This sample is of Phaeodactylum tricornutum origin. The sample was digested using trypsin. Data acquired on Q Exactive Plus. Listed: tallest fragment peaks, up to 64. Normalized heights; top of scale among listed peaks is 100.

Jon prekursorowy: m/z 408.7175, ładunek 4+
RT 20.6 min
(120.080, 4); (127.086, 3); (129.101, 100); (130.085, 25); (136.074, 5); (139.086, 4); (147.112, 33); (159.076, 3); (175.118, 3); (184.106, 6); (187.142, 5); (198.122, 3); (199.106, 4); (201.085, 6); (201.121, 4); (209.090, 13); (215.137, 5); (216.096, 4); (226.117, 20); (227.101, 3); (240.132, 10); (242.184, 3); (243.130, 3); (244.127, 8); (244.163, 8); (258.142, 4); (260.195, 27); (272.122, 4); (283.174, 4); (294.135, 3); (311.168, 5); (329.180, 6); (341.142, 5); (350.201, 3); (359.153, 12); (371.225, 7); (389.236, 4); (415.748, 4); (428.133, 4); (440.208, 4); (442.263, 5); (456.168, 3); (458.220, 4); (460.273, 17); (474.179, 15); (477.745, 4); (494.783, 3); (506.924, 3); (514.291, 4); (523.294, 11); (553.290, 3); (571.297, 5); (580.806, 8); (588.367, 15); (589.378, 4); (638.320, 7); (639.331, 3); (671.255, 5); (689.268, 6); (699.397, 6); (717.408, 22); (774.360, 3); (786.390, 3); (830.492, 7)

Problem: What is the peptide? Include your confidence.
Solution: IDKDN(+0.98)GGTIEKAELK (confidence 99%)

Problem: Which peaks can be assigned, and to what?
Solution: 129.101 is y1-H2O, 147.112 is y1, 260.195 is y2, 130.085 is y1-NH3, 717.408 is y6, 460.273 is y4, 588.367 is y5, 474.179 is internal DKDN(+0.98), 359.153 is internal DKD, 523.294 is y10²⁺, 240.132 is internal EK-H2O, 244.127 is internal DK, 580.806 is y11²⁺, 638.320 is y12²⁺, 371.225 is y3-H2O, 830.492 is y7, 329.180 is internal EKA, 699.397 is y6-H2O, 201.085 is internal AE, 187.142 is internal TI-CO, 442.263 is y4-H2O, 311.168 is internal EKA-H2O, 215.137 is internal TI, 458.220 is b9²⁺, 258.142 is internal EK, 216.096 is internal GGT, 514.291 is y10-H2O²⁺, 389.236 is y3, 201.121 is a2, 415.748 is y7²⁺, 294.135 is b5²⁺, 242.184 is y2-H2O, 494.783 is y9²⁺, 159.076 is internal GT, 350.201 is y6-H2O²⁺, 506.924 is y14³⁺, 243.130 is internal IE

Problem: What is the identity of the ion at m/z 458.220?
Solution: That's b9²⁺ at m/z 458.220, in other words the first 9 residues (IDKDNGGTI), charge 2+.

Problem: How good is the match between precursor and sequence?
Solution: By calculation the m/z is 408.7176, which means an error of -0.3 ppm.

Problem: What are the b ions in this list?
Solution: b5 and b9.

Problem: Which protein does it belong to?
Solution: EF-hand domain-containing protein (PHATRDRAFT_54954, B7G8H4), residues 385 to 399.